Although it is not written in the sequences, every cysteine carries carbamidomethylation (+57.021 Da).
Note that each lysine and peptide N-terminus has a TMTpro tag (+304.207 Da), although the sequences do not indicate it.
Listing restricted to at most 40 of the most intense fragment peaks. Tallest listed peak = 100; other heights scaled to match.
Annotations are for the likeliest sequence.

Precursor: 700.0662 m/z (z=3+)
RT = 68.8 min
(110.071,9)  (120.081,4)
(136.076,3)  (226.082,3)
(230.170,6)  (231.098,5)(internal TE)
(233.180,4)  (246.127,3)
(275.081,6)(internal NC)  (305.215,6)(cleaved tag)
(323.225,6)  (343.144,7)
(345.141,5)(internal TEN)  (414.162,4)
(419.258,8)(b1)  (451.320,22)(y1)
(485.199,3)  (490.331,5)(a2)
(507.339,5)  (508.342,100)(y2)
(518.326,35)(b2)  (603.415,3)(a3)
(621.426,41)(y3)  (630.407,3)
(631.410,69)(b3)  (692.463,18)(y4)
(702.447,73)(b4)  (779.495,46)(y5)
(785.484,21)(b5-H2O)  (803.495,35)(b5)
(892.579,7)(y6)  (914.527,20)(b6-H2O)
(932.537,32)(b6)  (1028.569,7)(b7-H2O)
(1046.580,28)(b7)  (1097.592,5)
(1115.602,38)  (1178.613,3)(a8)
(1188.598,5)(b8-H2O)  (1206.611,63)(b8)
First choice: NVIATENCISAIGK
Match probability: 99%
Runners-up: none in contention
Modified residues: only the fixed ones; Theoretical neutral mass: 2097.1749 Da; Share of listed intensity explained: 86%; Bonds covered: 13 of 13; Source protein: Ran-binding protein 6 (Ranbp6, D4A634); Location: 973-986; Order taken from the database: none

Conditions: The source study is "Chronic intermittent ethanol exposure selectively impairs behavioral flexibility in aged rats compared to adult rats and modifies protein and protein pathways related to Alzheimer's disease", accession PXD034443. Origin (species): Rattus norvegicus. Sample conditions: material: hippocampus; time: aged (70 weeks old at start); tmt mix: ethanol gavage and water gavage rats; fraction: 6. The digestion used trypsin. Run on Q Exactive HF.